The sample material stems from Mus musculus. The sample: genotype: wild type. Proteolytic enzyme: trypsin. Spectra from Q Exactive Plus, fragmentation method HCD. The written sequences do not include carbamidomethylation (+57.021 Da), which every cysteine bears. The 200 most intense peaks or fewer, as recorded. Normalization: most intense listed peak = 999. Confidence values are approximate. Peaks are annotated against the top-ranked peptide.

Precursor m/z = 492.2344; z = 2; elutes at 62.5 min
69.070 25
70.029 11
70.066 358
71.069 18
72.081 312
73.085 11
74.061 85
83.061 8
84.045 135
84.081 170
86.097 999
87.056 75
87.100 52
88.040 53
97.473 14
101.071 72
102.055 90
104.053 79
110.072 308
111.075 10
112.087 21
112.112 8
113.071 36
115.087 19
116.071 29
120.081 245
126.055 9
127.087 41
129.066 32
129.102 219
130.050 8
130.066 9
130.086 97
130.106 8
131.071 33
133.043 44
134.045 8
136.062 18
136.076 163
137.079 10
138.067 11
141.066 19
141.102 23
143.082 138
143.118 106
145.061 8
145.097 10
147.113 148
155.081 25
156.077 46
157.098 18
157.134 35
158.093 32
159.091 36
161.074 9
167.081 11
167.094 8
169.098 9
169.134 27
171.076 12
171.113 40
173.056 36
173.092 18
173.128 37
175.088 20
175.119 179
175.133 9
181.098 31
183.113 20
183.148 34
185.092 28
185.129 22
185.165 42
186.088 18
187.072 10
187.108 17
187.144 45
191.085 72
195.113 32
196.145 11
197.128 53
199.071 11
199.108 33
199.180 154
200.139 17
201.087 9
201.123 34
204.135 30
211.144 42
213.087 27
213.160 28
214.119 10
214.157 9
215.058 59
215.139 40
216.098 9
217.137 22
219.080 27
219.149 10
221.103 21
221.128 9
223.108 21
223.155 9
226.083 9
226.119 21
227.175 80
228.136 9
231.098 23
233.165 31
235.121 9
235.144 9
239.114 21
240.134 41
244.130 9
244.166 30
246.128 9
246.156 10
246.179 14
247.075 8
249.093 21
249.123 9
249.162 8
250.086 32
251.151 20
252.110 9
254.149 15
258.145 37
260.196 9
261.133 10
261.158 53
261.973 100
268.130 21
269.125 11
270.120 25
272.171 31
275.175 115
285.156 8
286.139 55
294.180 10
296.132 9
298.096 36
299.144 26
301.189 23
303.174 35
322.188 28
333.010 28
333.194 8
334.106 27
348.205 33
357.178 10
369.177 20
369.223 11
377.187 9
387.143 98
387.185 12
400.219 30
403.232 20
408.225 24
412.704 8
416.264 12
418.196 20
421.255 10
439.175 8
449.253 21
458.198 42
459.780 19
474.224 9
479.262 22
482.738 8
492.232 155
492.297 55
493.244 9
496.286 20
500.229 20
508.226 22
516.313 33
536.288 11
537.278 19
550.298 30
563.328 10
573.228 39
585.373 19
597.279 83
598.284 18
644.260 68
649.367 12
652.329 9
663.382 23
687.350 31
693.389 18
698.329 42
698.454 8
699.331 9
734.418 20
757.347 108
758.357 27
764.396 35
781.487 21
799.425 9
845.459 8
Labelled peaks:
mz,ion
250.086,y2
387.143,y3
500.229,y4
597.279,y5
299.144,y5(2+)
698.329,y6
173.056,b2
286.139,b3
387.185,b4
268.130,b3-H2O
369.177,b4-H2O
88.040,a1
145.061,a2
258.145,a3
492.232,precursor(2+)
348.205,int. PLH
449.253,int. TPLH
70.066,Imm-P
74.061,Imm-T
86.097,Imm-L/I
110.072,Imm-H
133.043,Imm-C(cam)
71.069,Imm-P iso1
87.100,Imm-L/I iso1
111.075,Imm-H iso1
134.045,Imm-C(cam) iso1
598.284,y5 iso1
699.331,y6 iso1
Plausible peptides:
1. DGLTPLHCA 0.30
2. another sequence or form 0.70
Observed mass: 982.454 Da